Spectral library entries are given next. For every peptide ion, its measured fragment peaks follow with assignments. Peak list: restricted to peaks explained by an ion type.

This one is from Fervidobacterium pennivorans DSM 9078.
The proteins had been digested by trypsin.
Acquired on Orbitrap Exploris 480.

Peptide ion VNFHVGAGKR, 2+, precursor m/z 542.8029
120.080	80 = imm. F
175.118	100 = y1+
214.118	45 = b2+
362.714	53 = y7++
436.247	24 = y8++
488.292	86 = y5+
493.268	34 = y9++
498.243	23 = b4+
587.362	86 = y6+
724.420	58 = y7+
Certainty: almost certain, 99%

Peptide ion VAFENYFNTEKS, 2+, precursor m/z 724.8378
120.081	100 = imm. F
136.075	12 = imm. Y
143.118	36 = a2+
171.113	39 = b2+
191.118	13 = internal AF-CO
216.098	17 = internal NT
219.112	9 = internal AF
226.082	5 = internal EN-H2O
234.145	16 = y2+
244.093	19 = internal EN
249.124	18 = internal FE-CO
277.118	16 = internal FE
318.182	6 = b3+
391.161	9 = internal FEN
464.236	8 = y4+
526.229	4 = internal YFNT
578.278	11 = y5+
888.408	14 = y7+
985.434	6 = b8+
1002.452	24 = y8+
1113.487	5 = y9-H2O+
1131.494	19 = y9+
1278.565	18 = y10+
1349.600	11 = y11+
Certainty: almost certain, 99%